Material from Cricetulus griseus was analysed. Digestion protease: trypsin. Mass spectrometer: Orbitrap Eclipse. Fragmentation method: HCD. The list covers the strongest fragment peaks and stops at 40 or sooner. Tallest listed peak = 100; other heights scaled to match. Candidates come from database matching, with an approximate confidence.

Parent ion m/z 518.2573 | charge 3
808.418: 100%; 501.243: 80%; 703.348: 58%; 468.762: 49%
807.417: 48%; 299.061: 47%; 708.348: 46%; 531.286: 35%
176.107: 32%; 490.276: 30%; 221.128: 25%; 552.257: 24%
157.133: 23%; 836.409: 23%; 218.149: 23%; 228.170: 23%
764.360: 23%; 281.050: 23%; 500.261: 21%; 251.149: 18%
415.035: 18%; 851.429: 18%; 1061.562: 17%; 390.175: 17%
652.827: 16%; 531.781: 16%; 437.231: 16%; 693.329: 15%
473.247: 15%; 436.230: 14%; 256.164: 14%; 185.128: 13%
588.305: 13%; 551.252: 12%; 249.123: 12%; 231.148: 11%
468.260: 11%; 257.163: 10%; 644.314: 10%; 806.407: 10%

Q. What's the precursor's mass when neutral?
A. 1551.750 Da, from (m/z − 1.00728) × 3.

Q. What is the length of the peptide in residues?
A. Its length is 14 residues.

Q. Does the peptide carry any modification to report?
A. No, nothing to report.

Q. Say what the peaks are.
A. 218.15 is y2 +AK, 708.35 is y6, 836.41 is y8 +AG, 1061.56 is y10 +PK, 531.29 is y10 2+, 588.31 is y11 2+ +N, 652.83 is y12 2+ +E, 703.35 is y13 2+ +T, 249.12 is b2 +FT, 644.31 is y12-NH3 2+, 221.13 is a2

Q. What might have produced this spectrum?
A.
1) FTENPKAGDEFVAK 99%